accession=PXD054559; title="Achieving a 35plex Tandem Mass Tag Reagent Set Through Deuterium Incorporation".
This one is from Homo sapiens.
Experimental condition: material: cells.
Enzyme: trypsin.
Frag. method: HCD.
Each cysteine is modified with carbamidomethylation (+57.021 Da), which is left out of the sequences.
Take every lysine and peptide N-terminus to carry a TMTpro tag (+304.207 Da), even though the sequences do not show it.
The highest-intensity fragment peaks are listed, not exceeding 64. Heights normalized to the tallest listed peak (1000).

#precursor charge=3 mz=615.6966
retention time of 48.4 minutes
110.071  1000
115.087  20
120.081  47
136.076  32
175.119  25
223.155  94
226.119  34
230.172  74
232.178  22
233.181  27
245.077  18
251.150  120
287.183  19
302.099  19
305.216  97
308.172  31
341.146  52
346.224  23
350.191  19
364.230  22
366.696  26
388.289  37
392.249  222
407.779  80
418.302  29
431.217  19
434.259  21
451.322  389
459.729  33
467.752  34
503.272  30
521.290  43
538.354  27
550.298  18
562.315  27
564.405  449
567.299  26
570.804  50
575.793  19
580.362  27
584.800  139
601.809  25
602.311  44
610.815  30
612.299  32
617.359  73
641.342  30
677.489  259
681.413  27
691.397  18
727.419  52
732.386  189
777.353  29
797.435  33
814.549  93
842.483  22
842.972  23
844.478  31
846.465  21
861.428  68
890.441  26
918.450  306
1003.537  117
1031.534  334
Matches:
1. SPQDEGLHLLK, 0.99
Mods: only the fixed ones | Chemical formula: C70[13C]14H139N17[15N]4O24 | Theoretical neutral mass: 1844.0653 Da | Precursor mass error: +1.4 ppm | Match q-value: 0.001 | Organism: Homo sapiens | Order not shown by the fragments: P2-Q3
Labelled peaks:
* 110.071 = imm H
* 564.405 = y2
* 451.322 = y1
* 1031.534 = b7
* 918.450 = b6
* 677.489 = y3
* 392.249 = b1
* 732.386 = b4
* 584.800 = b8 2+
* 251.150 = int LH
* 1003.537 = a7
* 305.216 = tag ion
* 223.155 = int LH-CO
* 814.549 = y4
* 407.779 = y4 2+
* 617.359 = b3
* 861.428 = b5
* 341.146 = int PQD
* 727.419 = y10 2+
* 226.119 = int PQ
* 308.172 = int GLH
* 641.342 = b9 2+
* 302.099 = int DEG
* 575.793 = b8-H2O 2+
* 245.077 = int DE